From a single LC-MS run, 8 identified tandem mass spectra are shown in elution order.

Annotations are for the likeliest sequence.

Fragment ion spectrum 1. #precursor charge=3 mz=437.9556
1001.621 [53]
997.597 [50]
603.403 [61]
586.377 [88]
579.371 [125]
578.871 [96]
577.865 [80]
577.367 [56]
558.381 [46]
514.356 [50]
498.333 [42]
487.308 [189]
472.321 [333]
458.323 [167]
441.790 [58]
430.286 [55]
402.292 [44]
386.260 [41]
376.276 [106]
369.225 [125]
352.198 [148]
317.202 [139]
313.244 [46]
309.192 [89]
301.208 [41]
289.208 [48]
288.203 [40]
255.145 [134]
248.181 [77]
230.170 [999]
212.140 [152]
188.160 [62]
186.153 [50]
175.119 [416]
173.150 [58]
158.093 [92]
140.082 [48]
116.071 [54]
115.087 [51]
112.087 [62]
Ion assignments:
175.119,y1
369.225,y3
441.790,y6(2+)
498.333,y7(2+)
317.202,b1
430.286,b2
487.308,b3
586.377,b4
472.321,b5(2+)
158.093,y1-17
255.145,y2-17
352.198,y3-17
289.208,a1
402.292,a2
558.381,a4
514.356,internal-GVK(tmt)
112.087,immonium R-17
230.170,cleaved tag
Proposed peptide: (tmt)-SIGVK(tmt)PPR
Assignment confidence: 0.99
Backbone bonds with an ion: 6 of 7
Order not shown by the fragments: none

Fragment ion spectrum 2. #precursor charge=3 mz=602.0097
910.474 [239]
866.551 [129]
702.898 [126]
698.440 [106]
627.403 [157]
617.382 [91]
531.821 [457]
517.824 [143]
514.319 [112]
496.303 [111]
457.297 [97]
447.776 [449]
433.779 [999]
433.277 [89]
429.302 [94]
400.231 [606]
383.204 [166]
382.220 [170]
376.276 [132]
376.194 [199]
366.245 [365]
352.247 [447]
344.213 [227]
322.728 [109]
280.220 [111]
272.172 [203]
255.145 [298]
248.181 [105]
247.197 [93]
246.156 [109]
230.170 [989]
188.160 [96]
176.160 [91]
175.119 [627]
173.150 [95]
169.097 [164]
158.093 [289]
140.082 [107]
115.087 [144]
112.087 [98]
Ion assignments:
175.119,y1
272.172,y2
400.231,y3
910.474,y8
322.728,b2(2+)
366.245,b3(2+)
447.776,b4(2+)
496.303,b5(2+)
531.821,b6(2+)
702.898,b9(2+)
158.093,y1-17
255.145,y2-17
382.220,y3-18
383.204,y3-17
169.097,internal-PA
112.087,immonium R-17
230.170,cleaved tag
Proposed peptide: (tmt)-K(tmt)GSYPAINDQPR
Assignment confidence: 0.99
Backbone bonds with an ion: 8 of 11
Order not shown by the fragments: K1-G2, I7-D9
Likely interfering peptide: (tmt)-NLGLAESGGR, 2+, precursor 601.84. Ions: y4 376.194, b2 457.297, b3 514.319, b4 627.403, b5 698.440

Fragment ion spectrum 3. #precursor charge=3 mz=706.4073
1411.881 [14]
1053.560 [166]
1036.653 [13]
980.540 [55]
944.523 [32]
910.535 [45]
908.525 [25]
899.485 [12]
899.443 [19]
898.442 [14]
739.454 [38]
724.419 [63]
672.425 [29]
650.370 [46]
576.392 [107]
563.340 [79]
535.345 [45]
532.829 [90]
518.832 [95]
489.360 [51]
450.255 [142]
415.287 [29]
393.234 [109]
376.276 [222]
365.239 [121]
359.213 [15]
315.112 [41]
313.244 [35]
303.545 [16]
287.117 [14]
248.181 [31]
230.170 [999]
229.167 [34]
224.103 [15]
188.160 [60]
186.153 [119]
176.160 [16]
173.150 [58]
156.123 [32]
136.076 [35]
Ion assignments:
376.276,y1
489.360,y2
576.392,y3
739.454,y4
899.485,y5
1053.560,y7
393.234,b1
450.255,b2
563.340,b3
650.370,b4
532.829,b6(2+)
365.239,a1
535.345,a3
315.112,internal-PGC(cam)
136.076,immonium Y
230.170,cleaved tag
Proposed peptide: (tmt)-YGLSGK(tmt)PGC(cam)YSLK(tmt)
Assignment confidence: 0.99
Backbone bonds with an ion: 10 of 12
Order not shown by the fragments: G5-K6, P7-G8

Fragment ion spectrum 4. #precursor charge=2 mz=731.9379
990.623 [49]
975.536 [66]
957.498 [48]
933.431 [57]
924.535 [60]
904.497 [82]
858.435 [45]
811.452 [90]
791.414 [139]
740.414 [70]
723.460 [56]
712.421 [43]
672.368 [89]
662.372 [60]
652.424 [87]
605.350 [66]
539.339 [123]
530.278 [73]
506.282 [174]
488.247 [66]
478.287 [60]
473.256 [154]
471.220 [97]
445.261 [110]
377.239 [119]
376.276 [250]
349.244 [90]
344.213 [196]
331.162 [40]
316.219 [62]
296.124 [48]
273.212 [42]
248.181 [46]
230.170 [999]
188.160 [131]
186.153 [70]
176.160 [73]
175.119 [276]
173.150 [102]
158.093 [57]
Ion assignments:
376.276,y1
539.339,y2
652.424,y3
723.460,y4
990.623,y7
344.213,b1
473.256,b2
530.278,b3
740.414,b5
811.452,b6
924.535,b7
316.219,a1
445.261,a2
712.421,a5
230.170,cleaved tag
Proposed peptide: (tmt)-NEGPLALYK(tmt)
Assignment confidence: 0.99
Backbone bonds with an ion: 7 of 8
Order not shown by the fragments: P4-L5
Likely interfering peptide: (tmt)-FEVGELAPSER, 2+, precursor 731.89. Ions: y1 175.119, y4 488.247, b2 506.282, b3 605.350, b4 662.372, y6 672.368, b5 791.414, y8 858.435, b6 904.497, y9 957.498, b7 975.536

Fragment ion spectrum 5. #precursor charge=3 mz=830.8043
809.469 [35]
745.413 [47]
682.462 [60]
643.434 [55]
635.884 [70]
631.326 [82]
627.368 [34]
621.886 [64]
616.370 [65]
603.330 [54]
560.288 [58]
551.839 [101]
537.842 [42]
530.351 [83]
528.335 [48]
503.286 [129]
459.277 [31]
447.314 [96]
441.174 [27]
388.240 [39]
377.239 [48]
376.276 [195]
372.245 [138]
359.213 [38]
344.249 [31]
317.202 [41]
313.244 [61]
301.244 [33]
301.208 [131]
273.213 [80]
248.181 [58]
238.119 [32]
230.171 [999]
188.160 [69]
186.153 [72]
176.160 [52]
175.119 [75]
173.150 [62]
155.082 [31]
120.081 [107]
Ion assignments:
376.276,y1
447.314,y2
301.208,b1
372.245,b2
503.286,b3
616.370,b4
745.413,b5
551.839,b6(2+)
635.884,b8(2+)
530.351,y3-64
643.434,y4-64
627.368,b8-17(2+)
273.213,a1
344.249,a2
809.469,parent-64(3+)
230.171,cleaved tag
Proposed peptide: (tmt)-AAMLEK(tmt)PAPSAEELM(ox)AK(tmt)
Assignment confidence: 0.99
Backbone bonds with an ion: 9 of 16
Order not shown by the fragments: P7-A8, P9-M15

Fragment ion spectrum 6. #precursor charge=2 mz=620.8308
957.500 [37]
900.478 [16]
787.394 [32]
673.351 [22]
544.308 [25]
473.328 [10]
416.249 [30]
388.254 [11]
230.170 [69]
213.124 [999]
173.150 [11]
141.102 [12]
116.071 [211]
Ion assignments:
116.071,y1
213.124,y2
416.249,b1
544.308,b2
673.351,b3
787.394,b4
900.478,b5
957.500,b6
388.254,a1
230.170,cleaved tag
Proposed peptide: (tmt)-WQENLGAPP
Assignment confidence: 0.99
Backbone bonds with an ion: 8 of 8
Order not shown by the fragments: none

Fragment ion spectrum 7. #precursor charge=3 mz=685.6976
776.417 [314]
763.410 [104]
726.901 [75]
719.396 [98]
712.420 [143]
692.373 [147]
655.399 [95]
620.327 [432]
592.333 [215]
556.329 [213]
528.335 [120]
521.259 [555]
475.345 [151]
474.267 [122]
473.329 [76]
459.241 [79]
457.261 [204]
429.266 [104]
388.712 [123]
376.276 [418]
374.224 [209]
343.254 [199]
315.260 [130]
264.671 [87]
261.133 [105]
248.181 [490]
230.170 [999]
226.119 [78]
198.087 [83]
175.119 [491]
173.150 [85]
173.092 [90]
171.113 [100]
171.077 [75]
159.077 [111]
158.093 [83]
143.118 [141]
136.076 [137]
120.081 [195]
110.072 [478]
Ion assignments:
175.119,y1
474.267,y4
692.373,y6
763.410,y7
374.224,b2
521.259,b3
620.327,b4
719.396,b5
776.417,b6
158.093,y1-17
457.261,b3-64
556.329,b4-64
655.399,b5-64
712.420,b6-64
592.333,a4
120.081,immonium F
230.170,cleaved tag
Proposed peptide: (tmt)-SGM(ox)VVGLGTGSTAAFAVER
Assignment confidence: 0.99
Backbone bonds with an ion: 9 of 18
Order not shown by the fragments: S1-G2, L7-T12, A14-F15, A16-E18

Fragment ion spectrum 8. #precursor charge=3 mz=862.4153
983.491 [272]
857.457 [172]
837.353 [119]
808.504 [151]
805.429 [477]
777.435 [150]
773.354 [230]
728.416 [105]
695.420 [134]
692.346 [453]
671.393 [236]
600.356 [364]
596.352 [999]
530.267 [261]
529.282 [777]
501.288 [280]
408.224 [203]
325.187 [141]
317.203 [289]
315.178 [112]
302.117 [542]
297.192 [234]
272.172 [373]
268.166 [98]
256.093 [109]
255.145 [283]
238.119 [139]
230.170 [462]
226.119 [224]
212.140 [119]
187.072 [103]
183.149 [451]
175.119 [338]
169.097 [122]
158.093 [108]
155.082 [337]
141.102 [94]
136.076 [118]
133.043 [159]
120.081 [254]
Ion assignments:
175.119,y1
837.353,y8
317.203,b1
529.282,b3
692.346,b4
805.429,b5
158.093,y1-17
315.178,y3-64
530.267,y5-64
773.354,y8-64
983.491,y10-64
501.288,a3
777.435,a5
268.166,internal-LPG
302.117,internal-PGM(ox)
120.081,immonium F
136.076,immonium Y
230.170,cleaved tag
Proposed peptide: (tmt)-SPDYLPGM(ox)LGFDPLGADSQGM(ox)R
Assignment confidence: 0.90
Backbone bonds with an ion: 6 of 21
Order not shown by the fragments: P2-D3, P6-L14, G15-M21
Likely interfering peptide: (tmt)-AAEVAGEC(cam)LTGC(cam)DLVLVPAGVPR, 3+, precursor 861.79. Ions: y2 272.172, y6 596.352, b4 600.356, b5 671.393, y7 695.420, b6 728.416, y8 808.504, b7 857.457

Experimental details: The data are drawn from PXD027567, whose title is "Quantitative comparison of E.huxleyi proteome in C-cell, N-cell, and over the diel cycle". The sample was sourced from Emiliania huxleyi. Protein cleavage by trypsin. The peptide ions were fragmented by HCD; the mass spectrometer was Q Exactive HF.